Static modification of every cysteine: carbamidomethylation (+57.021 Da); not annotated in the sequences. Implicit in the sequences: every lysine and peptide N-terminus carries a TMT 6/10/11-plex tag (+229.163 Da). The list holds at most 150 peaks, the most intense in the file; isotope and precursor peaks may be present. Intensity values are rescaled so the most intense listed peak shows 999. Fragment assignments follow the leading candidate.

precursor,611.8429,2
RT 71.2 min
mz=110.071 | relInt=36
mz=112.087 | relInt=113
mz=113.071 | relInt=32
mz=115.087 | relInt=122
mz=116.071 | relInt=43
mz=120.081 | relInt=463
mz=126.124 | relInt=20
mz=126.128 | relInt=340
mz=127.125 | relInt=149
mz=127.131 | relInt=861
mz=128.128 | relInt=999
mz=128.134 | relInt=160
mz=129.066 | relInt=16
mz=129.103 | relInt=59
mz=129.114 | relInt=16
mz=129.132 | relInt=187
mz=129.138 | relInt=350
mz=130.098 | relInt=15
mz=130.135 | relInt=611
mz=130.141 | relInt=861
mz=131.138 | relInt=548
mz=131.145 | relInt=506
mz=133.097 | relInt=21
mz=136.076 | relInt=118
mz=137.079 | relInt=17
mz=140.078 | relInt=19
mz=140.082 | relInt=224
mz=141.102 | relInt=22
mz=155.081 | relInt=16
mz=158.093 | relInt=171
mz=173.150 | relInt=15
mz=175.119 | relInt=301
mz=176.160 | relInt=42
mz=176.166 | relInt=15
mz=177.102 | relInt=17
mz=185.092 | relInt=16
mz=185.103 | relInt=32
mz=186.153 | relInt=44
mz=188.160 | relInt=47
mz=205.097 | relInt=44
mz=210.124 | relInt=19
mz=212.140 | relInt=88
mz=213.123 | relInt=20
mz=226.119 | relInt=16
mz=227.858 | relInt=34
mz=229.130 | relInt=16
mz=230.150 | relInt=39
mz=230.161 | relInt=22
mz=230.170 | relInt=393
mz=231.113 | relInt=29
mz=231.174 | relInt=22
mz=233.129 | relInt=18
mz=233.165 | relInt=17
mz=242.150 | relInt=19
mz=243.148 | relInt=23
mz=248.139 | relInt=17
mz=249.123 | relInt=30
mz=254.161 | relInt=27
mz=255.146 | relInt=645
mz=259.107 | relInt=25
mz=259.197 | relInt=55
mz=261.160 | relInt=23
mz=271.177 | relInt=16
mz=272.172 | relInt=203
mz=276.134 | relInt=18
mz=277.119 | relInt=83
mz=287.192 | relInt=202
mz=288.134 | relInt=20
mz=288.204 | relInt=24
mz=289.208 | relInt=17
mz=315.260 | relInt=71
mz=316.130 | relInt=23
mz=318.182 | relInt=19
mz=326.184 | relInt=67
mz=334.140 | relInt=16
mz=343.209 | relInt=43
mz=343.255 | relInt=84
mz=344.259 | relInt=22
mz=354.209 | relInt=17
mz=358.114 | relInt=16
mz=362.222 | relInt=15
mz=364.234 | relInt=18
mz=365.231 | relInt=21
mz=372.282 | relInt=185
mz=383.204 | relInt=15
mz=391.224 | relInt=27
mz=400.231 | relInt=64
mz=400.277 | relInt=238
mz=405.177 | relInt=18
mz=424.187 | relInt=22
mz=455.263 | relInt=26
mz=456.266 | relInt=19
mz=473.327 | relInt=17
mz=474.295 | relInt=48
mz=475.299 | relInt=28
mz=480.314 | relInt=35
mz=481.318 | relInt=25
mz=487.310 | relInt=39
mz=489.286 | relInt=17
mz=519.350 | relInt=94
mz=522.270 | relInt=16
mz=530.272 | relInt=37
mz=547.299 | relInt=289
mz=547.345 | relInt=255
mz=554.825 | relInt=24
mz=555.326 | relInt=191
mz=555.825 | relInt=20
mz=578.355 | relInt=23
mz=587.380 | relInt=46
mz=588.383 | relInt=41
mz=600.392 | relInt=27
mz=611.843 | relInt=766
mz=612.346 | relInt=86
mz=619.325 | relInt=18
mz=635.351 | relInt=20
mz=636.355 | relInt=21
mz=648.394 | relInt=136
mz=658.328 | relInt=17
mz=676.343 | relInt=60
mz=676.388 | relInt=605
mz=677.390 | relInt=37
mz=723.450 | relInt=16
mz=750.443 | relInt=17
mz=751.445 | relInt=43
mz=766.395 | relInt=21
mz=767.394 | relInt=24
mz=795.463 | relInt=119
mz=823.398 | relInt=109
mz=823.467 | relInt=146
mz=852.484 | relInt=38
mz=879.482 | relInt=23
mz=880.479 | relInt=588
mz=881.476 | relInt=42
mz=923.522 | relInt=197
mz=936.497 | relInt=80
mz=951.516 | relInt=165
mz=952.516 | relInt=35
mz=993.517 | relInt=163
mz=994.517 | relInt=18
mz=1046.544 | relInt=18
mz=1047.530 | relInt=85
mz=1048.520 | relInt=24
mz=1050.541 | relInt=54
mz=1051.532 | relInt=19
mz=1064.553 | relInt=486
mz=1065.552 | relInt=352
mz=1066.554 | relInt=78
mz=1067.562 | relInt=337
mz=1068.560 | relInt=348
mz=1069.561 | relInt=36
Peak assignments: 175.119 [y1 +R]; 272.172 [y2 +P]; 343.209 [y3 +A]; 400.231 [y4 +G]; 547.299 [y5 +F]; 676.343 [y6 +E]; 936.497 [y8 +LF]; 287.192 [b1 +G]; 400.277 [b2 +L]; 547.345 [b3 +F]; 676.388 [b4 +E]; 880.479 [b6 +FG]; 951.516 [b7 +A]; 158.093 [y1-NH3]; 254.161 [y2-H2O]; 255.146 [y2-NH3]; 326.184 [y3-NH3]; 383.204 [y4-NH3]; 530.272 [y5-NH3]; 658.328 [y6-H2O]; 259.197 [a1]; 372.282 [a2]; 519.350 [a3]; 648.394 [a4]; 852.484 [a6]; 923.522 [a7]; 611.843 [precursor++]; 129.066 [internal GA]; 177.102 [internal FG-CO]; 205.097 [internal FG]; 226.119 [internal GAP]; 233.165 [internal LF-CO]; 249.123 [internal FE-CO]; 259.107 [internal FE-H2O]; 261.160 [internal LF]; 276.134 [internal FGA]; 277.119 [internal FE]; 316.130 [internal EFG-H2O]; 334.140 [internal EFG]; 405.177 [internal EFGA]; 424.187 [internal FEF]; 112.087 [imm(R-NH3)]; 120.081 [imm(F)]; 129.114 [imm(R)]; 230.170 [cleaved tag]; 126.124 [reporter]; 126.128 [reporter]; 127.125 [reporter]; 127.131 [reporter]; 128.128 [reporter]; 128.134 [reporter]; 129.132 [reporter]; 129.138 [reporter]; 130.135 [reporter]; 130.141 [reporter]; 131.138 [reporter]; 131.145 [reporter]; 231.174 [cleaved tag iso1]; 612.346 [precursor++ iso1]; 677.390 [b4 iso1]; 881.476 [b6 iso1]; 952.516 [b7 iso1]
Match: GLFEFGAPR
Reliability: 99%
Also possible: nothing close
PTMs: only the fixed ones
Molecular formula: C55[13C]4H88N13[15N]O14
Calculated monoisotopic mass: 1221.6709 Da
Share of listed intensity explained: 72%
Bond coverage: 8 of 8
Source protein: GH15104p1 (Dmel\CG42307, B7Z0C9)

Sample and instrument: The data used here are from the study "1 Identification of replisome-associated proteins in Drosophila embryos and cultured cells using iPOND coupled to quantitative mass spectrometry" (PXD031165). The sample derives from Drosophila melanogaster. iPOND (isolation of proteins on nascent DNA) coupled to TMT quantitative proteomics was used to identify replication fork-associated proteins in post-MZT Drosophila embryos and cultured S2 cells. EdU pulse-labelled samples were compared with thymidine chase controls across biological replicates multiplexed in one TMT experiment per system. Experimental condition: extract: iPOND streptavidin pull-down of EdU-labelled nascent chromatin; multiplexed conditions: EdU pulse and thymidine chase replicates. Proteins were proteolysed with trypsin. Precursors were fragmented using HCD.